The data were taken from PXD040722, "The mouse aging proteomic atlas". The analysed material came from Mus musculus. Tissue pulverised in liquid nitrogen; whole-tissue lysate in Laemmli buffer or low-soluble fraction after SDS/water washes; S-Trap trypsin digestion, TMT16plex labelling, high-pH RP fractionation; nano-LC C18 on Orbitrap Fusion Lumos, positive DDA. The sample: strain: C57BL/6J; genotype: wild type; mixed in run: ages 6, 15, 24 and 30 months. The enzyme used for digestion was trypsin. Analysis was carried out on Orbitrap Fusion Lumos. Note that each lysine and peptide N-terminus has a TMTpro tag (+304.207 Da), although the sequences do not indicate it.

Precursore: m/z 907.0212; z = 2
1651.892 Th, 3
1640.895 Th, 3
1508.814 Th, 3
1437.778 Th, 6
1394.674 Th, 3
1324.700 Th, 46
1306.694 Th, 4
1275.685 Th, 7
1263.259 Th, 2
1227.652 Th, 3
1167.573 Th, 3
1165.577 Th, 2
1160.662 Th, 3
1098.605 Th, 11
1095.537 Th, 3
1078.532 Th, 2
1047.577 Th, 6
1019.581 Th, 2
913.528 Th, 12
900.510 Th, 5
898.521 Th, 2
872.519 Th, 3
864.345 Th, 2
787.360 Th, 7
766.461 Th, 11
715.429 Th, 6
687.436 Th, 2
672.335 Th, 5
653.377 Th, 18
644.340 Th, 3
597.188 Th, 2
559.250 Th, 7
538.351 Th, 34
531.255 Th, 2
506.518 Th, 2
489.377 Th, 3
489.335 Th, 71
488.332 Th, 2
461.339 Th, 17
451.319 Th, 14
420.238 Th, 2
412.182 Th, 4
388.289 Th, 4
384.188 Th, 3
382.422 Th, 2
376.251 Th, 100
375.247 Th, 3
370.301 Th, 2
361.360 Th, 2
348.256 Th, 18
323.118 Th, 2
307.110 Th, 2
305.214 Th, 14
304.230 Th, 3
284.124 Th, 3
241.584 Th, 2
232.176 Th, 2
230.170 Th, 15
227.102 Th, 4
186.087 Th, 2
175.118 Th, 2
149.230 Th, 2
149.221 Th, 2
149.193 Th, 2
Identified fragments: b1 = 376.251 | b2 = 489.335 | y9 = 1324.700 | y2 = 538.351 | y3 = 653.377 | a1 = 348.256 | a2 = 461.339 | cleaved tag = 305.214 | y1 = 451.319 | y5 = 913.528 | y7 = 1098.605 | y4 = 766.461 | b9 = 1275.685 | internal PEGQF = 559.250 | b4 = 715.429 | b7 = 1047.577 | y10 = 1437.778 | b6 = 900.510 | internal PEGQFI = 672.335 | internal PEGQ = 412.182 | internal PE = 227.102 | y9-H2O = 1306.694 | internal PEG = 284.124 | b8 = 1160.662 | a6 = 872.519 | y8 = 1227.652 | a7 = 1019.581 | a4 = 687.436 | internal GQ = 186.087
Likeliest peptide: AIPEGQFIDSK
Confidence in the match: almost certain
PTMs: only the fixed ones; Elemental formula: C70[13C]14H135N15[15N]4O24; Precursor error: +0.0 ppm; Intensity explained: 82%; Backbone bonds with an ion: 9 of 10; Specificity: one end was not made by the enzyme; Residues whose order the peaks leave open: G5-Q6